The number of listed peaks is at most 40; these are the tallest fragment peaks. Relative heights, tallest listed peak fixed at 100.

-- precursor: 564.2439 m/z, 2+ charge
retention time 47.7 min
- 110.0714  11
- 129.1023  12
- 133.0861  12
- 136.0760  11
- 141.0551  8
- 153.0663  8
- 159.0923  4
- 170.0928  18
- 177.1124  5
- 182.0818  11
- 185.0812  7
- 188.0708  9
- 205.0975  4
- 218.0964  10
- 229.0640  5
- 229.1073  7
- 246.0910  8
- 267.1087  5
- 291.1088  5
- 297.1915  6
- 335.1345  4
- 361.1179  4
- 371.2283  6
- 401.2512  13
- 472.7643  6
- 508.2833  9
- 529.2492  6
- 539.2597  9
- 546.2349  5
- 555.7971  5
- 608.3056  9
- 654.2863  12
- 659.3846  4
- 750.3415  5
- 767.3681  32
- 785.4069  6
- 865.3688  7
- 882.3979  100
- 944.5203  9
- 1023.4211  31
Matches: {"NMDLDRNSY": 0.99}
Modified residues: none
Monoisotopic mass: 1126.4713 Da
Error: +1.7 ppm
Intensity explained: 48%
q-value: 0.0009
Precursor neutral mass: 1126.473 Da
Explained peaks:
136.0760: imm. Y
182.0818: y1
218.0964: a2
229.0640: b2-17
246.0910: b2
361.1179: b3
539.2597: y4
654.2863: y5
750.3415: y6-17
767.3681: y6
865.3688: y7-17
882.3979: y7

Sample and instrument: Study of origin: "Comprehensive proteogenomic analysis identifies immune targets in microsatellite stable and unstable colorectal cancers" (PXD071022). Sample species: Homo sapiens. Sample details: material: primary tumor tissue (colon); clinical group: colorectal signet ring cell carcinoma; extract: HLA class I peptides (W6/32 immunoprecipitation). The peptides under study were measured in the absence of a protease digestion step. Acquired on Orbitrap Ascend.